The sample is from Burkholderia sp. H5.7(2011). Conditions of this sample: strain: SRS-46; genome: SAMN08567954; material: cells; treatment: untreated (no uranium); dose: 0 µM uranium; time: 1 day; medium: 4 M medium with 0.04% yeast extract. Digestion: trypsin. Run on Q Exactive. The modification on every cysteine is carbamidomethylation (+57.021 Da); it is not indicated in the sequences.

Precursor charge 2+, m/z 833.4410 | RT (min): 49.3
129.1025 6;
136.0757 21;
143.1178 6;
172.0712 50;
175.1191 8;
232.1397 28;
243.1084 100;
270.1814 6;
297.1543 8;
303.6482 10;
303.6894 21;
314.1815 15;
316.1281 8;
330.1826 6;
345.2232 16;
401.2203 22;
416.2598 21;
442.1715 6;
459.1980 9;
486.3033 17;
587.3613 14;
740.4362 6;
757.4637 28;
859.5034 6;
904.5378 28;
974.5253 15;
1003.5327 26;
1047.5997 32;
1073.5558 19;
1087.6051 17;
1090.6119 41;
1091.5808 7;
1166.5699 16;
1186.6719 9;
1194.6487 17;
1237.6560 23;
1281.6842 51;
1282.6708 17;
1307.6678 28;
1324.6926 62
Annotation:
ion	m/z
y1	175.12
y2	232.14
y3	345.22
y4	416.26
y5	587.36
y7	757.46
y8	904.54
y10	1090.61
y11	1237.66
y12	1324.69
b2	172.07
b3	243.11
y7-NH3	740.44
y10-NH3	1073.56
y12-NH3	1307.67
Assignment: GNAVSFGEFGLK[Carbamyl]AIGR
Estimated confidence: fairly high, 90%
Elemental formula: C74H116N22O22
Precursor error: +2.4 ppm
Bond coverage: 12 of 15
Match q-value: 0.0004
Order not shown by the fragments: G1-N2, G7-E8, G10-L11